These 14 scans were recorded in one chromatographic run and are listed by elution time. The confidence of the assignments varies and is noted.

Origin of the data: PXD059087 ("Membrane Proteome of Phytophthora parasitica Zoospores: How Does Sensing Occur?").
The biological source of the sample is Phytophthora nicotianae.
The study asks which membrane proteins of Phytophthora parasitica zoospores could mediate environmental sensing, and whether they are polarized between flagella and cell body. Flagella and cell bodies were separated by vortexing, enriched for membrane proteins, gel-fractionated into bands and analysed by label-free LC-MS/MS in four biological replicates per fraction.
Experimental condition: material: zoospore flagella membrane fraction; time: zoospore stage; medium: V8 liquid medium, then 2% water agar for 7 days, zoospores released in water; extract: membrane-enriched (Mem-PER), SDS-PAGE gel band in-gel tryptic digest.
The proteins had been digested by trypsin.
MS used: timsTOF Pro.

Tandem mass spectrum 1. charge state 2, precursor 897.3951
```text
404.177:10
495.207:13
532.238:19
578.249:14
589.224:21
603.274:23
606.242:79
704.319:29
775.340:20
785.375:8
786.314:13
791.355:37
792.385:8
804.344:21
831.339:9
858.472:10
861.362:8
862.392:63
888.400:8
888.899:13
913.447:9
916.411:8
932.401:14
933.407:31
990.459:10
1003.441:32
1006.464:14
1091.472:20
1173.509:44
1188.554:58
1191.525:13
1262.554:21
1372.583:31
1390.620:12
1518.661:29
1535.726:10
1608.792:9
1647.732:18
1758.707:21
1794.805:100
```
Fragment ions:
  404.177 y3 +QQE
  532.238 y4 +Q
  603.274 y5 +A
  704.319 y6 +T
  791.355 y7 +S
  862.392 y8 +A
  990.459 y10 +GA
  1188.554 y12 +PT
  606.242 b5
  804.344 b7 +PT
  861.362 b8 +G
  932.401 b9 +A
  1003.441 b10 +A
  1191.525 b12 +ST
  1262.554 b13 +A
  1390.620 b14 +Q
  1518.661 b15 +Q
  916.411 y9-NH3
  1647.732 y16-H2O
  786.314 b7-H2O
  1173.509 b12-H2O
  1372.583 b14-H2O
  888.400 precursor-H2O 2+
  888.899 precursor-H2O 2+ isotope
Proposed peptide: QAMM[Oxidation]QPTGAASTAQQQE [0.55]; or QAM[Oxidation]MQPTGAASTAQQQE [0.45]

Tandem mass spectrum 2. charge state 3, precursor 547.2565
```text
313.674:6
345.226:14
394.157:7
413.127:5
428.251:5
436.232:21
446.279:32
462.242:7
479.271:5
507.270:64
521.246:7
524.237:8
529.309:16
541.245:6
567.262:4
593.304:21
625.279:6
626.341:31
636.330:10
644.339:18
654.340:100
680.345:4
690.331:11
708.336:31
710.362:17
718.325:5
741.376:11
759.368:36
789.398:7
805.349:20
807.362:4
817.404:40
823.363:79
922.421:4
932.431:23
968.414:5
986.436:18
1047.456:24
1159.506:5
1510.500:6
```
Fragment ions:
  345.226 y3 +LGR
  446.279 y4 +T
  593.304 y5 +M[Oxidation]
  708.336 y6 +D
  823.363 y7 +D
  986.436 y8 +Y
  567.262 y9 2+ +F
  436.232 b5
  507.270 b6 +A
  654.340 b7 +F
  817.404 b8 +Y
  932.431 b9 +D
  1047.456 b10 +D
  524.237 b10 2+
  529.309 y5-CH4SO
  644.339 y6-CH4SO
  690.331 y6-H2O
  759.368 y7-CH4SO
  805.349 y7-H2O
  968.414 y8-H2O
  636.330 b7-H2O
  626.341 a7
Proposed peptide: GVHAAAFYDDM[Oxidation]TLGR [0.99]

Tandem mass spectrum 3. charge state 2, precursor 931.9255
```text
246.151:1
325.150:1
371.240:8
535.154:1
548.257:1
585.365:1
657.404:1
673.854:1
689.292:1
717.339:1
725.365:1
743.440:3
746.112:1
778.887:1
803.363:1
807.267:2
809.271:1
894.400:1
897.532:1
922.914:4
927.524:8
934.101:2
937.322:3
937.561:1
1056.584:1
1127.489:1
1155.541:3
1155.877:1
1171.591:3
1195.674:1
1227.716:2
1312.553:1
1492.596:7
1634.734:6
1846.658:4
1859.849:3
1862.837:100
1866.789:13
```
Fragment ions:
  371.240 y3 +PVR
  585.365 y5 +TI
  743.440 y7 +SA
  927.524 y9 +PS
  1056.584 y10 +E
  1171.591 y11 +D
  1634.734 y14 +C[Propionamide]C[Carbamidomethyl]E
  807.267 b6
  1492.596 b13
  922.914 precursor-H2O 2+
  1862.837 precursor
Proposed peptide: LDC[Propionamide]C[Carbamidomethyl]EDEPSSATIPVR [0.40]

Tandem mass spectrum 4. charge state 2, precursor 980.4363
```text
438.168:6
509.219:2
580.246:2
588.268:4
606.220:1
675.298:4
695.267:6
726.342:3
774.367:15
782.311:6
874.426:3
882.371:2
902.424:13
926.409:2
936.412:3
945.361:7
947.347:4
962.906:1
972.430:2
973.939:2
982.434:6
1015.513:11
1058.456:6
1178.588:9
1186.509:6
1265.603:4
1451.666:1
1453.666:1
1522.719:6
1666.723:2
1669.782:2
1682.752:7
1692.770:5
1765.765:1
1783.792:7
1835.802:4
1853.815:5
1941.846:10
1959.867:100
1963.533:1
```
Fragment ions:
  438.168 y4
  580.246 y6 +AA
  695.267 y7 +D
  782.311 y8 +S
  945.361 y9 +Y
  1058.456 y10 +L
  1186.509 y11 +Q
  588.268 b6
  675.298 b7 +S
  774.367 b8 +V
  902.424 b9 +Q
  1015.513 b10 +L
  1178.588 b11 +Y
  1265.603 b12 +S
  1451.666 b14 +DA
  726.342 b14 2+
  1522.719 b15 +A
  1682.752 b16 +C[Carbamidomethyl]
  1783.792 b17 +T
  1765.765 b17-H2O
  1853.815 b18-NH3
  874.426 a9
  1959.867 precursor
Proposed peptide: KADDSASVQLYSDAAC[Carbamidomethyl]TSA [0.99]

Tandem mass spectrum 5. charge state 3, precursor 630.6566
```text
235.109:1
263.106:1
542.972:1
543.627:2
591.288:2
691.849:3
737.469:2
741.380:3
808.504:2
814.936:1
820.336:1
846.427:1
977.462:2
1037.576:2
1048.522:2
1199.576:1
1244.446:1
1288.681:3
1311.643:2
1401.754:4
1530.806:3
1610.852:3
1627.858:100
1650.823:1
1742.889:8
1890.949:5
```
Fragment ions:
  737.469 y7
  808.504 y8 +A
  1037.576 y11 +GGN[Deamidated]
  1288.681 y13 +NH
  1401.754 y14 +I
  1530.806 y15 +E
  1627.858 y16 +P
  1742.889 y17 +D
  263.106 b2 +FD
  235.109 a2
  591.288 int. PEINH
Proposed peptide: FDPEINHGGN[Deamidated]AGLHLAVK [0.80]

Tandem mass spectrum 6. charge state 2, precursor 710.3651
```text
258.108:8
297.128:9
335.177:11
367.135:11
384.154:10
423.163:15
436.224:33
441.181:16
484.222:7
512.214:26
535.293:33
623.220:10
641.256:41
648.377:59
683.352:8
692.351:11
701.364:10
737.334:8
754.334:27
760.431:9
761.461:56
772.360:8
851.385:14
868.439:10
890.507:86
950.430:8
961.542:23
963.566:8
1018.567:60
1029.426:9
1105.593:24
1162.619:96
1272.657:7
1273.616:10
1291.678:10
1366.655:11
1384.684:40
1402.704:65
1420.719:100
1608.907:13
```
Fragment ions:
  335.177 y3 +GMK
  436.224 y4 +T
  535.293 y5 +V
  648.377 y6 +L
  761.461 y7 +I
  890.507 y8 +E
  961.542 y9 +A
  1018.567 y10 +G
  1105.593 y11 +S
  1162.619 y12 +G
  258.108 b2 +EQ
  1273.616 b13
  1272.657 y13-H2O
  384.154 b4-H2O
  512.214 b6-H2O
  641.256 b7-H2O
  754.334 b8-H2O
  701.364 precursor-H2O 2+
Proposed peptide: EQGSGAEILVTGMK [0.99]

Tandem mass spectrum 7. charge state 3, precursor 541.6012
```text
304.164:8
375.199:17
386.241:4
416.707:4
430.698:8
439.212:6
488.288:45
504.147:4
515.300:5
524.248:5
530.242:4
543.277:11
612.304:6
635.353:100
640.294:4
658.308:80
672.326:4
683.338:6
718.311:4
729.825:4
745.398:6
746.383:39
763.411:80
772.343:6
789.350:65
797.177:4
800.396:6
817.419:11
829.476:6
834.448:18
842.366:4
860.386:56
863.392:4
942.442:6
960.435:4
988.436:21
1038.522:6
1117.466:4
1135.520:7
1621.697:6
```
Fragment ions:
  304.164 y2 +ER
  375.199 y3 +A
  488.288 y4 +L
  635.353 y5 +F
  763.411 y6 +Q
  834.448 y7 +A
  543.277 b5
  658.308 b6 +D
  789.350 b7 +M
  860.386 b8 +A
  430.698 b8 2+
  988.436 b9 +Q
  1135.520 b10 +F
  745.398 y6-H2O
  746.383 y6-NH3
  817.419 y7-NH3
  640.294 b6-H2O
  842.366 b8-H2O
Proposed peptide: AKAEE[Methyl]DMAQFLAER [0.40]; or AKAE[Methyl]EDMAQFLAER [0.30]; or AK[Methyl]AEEDMAQFLAER [0.20]

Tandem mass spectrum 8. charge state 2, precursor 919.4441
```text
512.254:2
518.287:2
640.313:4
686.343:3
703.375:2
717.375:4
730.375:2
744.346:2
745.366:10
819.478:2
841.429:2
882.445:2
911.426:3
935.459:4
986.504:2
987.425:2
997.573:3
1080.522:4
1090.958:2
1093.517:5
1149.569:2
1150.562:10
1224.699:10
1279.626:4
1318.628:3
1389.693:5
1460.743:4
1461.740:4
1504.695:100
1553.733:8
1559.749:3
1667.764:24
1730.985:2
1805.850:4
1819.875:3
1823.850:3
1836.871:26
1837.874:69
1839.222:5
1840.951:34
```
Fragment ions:
  518.287 y5
  935.459 y9
  1093.517 y11 +GT
  1504.695 y14 +PQW
  1667.764 y15 +Y
  745.366 b6
  744.346 y14-NH3 2+
  717.375 a6
  1837.874 precursor
Proposed peptide: GLYPQWGTTNSDGSINK [0.50]

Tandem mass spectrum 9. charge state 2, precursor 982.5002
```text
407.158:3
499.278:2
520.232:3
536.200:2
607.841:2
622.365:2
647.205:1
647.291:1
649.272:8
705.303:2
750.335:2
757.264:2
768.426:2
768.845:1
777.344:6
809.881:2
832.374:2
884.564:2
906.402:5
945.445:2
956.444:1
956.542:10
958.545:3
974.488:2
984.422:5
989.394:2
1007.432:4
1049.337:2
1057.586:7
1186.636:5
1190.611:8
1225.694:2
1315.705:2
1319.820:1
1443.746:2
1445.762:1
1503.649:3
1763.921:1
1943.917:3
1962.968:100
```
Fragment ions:
  956.542 y9
  1057.586 y10 +T
  1186.636 y11 +E
  1443.746 y14 +EGA
  407.158 b3 +YNE
  520.232 b4 +L
  649.272 b5 +E
  777.344 b7 +GA
  906.402 b8 +E
  1007.432 b9 +T
  1503.649 b14
  1962.968 precursor
Proposed peptide: YNELEGAETPEAQAILSK as its M+1 isotope [0.90]

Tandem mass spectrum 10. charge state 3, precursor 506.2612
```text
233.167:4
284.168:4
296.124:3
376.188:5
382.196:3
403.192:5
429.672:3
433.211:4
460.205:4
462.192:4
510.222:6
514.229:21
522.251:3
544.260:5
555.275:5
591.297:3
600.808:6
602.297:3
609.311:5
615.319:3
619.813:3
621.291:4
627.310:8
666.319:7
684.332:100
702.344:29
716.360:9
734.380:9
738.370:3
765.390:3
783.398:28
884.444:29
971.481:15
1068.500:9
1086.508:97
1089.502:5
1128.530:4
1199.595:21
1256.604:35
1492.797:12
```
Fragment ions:
  284.168 y2 +HK
  514.229 y4 +DD
  627.310 y5 +I
  684.332 y6 +G
  783.398 y7 +V
  884.444 y8 +T
  971.481 y9 +S
  1086.508 y10 +N[Deamidated]
  1199.595 y11 +I
  1256.604 y12 +G
  702.344 y13 2+ +F
  734.380 b7
  609.311 y5-H2O
  666.319 y6-H2O
  765.390 y7-H2O
  1068.500 y10-H2O
  591.297 y11-H2O 2+
  619.813 y12-H2O 2+
  615.319 b6-H2O
  716.360 b7-H2O
  233.167 a2
  433.211 int. FGIN[Deamidated]
Proposed peptide: IFGIN[Deamidated]STVGIDDHK [0.99]

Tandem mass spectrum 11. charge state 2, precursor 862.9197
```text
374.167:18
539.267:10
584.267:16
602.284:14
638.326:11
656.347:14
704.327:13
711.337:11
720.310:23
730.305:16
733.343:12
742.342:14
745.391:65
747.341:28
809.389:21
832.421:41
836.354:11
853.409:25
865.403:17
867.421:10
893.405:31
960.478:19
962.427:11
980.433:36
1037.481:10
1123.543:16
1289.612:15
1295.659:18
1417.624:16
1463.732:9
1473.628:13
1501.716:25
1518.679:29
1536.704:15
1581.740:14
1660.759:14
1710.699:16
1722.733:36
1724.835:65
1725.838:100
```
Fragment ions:
  745.391 y7
  832.421 y8 +S
  960.478 y9 +Q
  1123.543 y10 +Y
  602.284 b6
  893.405 b8 +YQ
  980.433 b9 +S
  1536.704 b14
  584.267 b6-H2O
  747.341 b7-H2O
  962.427 b9-H2O
  1518.679 b14-H2O
  865.403 a8
Proposed peptide: GNVTETYQSPPNFTVA [0.90]

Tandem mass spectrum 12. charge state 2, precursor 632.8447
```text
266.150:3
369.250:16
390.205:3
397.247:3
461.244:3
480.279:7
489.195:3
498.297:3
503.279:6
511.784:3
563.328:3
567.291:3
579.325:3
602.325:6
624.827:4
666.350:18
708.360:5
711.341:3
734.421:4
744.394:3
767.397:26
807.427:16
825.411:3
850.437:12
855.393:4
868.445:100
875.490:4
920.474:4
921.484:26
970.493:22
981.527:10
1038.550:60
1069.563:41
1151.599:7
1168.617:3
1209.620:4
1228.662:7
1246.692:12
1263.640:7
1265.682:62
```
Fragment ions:
  390.205 y4
  503.279 y5 +L
  666.350 y6 +Y
  767.397 y7 +T
  868.445 y8 +T
  981.527 y9 +I
  1151.599 y11 +T[Dehydrated]S
  397.247 b4
  498.297 b5 +T
  875.490 b8 +TYL
  850.437 y8-H2O
  567.291 y11-H2O 2+
  266.150 b3-H2O
  480.279 b5-H2O
  744.394 b7-H2O
  369.250 a4
Proposed peptide: LT[Dehydrated]SITTYLADGK [0.55]; or LTS[Dehydrated]ITTYLADGK [0.35]

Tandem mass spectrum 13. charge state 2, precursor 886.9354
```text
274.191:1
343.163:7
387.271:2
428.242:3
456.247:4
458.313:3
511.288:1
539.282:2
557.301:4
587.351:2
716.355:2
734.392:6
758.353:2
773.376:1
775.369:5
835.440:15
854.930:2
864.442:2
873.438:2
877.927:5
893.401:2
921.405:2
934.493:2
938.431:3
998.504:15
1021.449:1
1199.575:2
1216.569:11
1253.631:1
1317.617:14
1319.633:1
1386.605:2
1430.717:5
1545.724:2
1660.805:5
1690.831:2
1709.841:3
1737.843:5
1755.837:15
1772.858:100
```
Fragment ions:
  274.191 y2 +VR
  387.271 y3 +L
  458.313 y4 +A
  587.351 y5 +E
  734.392 y6 +M[Oxidation]
  835.440 y7 +T
  998.504 y8 +Y
  1216.569 y9 +W[Dioxidation]
  1317.617 y10 +T
  1430.717 y11 +L
  1545.724 y12 +D
  773.376 y12 2+
  343.163 b3 +LND
  456.247 b4 +L
  557.301 b5 +T
  775.369 b6 +W[Dioxidation]
  938.431 b7 +Y
  1386.605 b11
  1253.631 y10-CH4SO
  539.282 b5-H2O
  758.353 b6-NH3
  921.405 b7-NH3
  1021.449 b8-H2O
  877.927 precursor-H2O 2+
  1772.858 precursor
Proposed peptide: LNDLTW[Dioxidation]YTM[Oxidation]EALVR [0.90]

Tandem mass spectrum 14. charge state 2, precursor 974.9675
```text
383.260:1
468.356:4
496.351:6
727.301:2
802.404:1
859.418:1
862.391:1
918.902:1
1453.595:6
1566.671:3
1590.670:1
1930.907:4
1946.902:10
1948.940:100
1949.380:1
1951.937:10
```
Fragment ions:
  1453.595 y11
  727.301 y11 2+
  1566.671 y12 +L
  383.260 b4
  496.351 b5 +L
  468.356 a5
  1948.940 precursor
Proposed peptide: LLGVLPQ[Deamidated]EDC[Carbamidomethyl]FNC[Carbamidomethyl]QVR [0.20]; or LLGVLPQEDC[Carbamidomethyl]FNC[Carbamidomethyl]Q[Deamidated]VR [0.20]; or LLGVLPQEDC[Carbamidomethyl]FN[Deamidated]C[Carbamidomethyl]QVR [0.15]